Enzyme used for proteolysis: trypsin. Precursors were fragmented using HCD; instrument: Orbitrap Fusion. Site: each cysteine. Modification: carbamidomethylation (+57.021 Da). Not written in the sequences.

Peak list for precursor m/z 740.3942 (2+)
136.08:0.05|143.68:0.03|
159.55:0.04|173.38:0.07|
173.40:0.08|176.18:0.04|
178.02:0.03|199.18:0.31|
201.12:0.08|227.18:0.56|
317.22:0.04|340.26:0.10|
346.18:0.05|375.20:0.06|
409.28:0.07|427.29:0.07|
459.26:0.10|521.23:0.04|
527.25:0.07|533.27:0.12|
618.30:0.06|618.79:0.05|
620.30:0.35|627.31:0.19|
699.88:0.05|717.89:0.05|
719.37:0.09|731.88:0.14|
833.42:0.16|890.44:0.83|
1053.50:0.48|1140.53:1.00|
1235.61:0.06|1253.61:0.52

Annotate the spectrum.
y12 1140.53, y10 890.44, b2 227.18, y13 1253.61, y11 1053.50, y7 620.30, a2 199.18, y13²⁺ 627.31, y9 833.42, p-NH3²⁺ 731.88, y6 533.27, b3 340.26, y8 719.37, internal LS 201.12, y11²⁺ 527.25, b4-H2O 409.28, b4 427.29, y13-H2O 1235.61, y4 375.20, y13-H2O²⁺ 618.30, Y immonium 136.08, y13-NH3²⁺ 618.79

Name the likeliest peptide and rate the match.
LLLSYGNVSGTGGNK
Assignment confidence: 0.99
Other possibilities: nothing close

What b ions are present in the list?
b2, b3 and b4.

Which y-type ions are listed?
y4, y6, y7, y8, y9, y10, y11, y12 and y13.

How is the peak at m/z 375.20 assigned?
That peak, m/z 375.20, is y4: the last 4 residues (GGNK), charge 1+.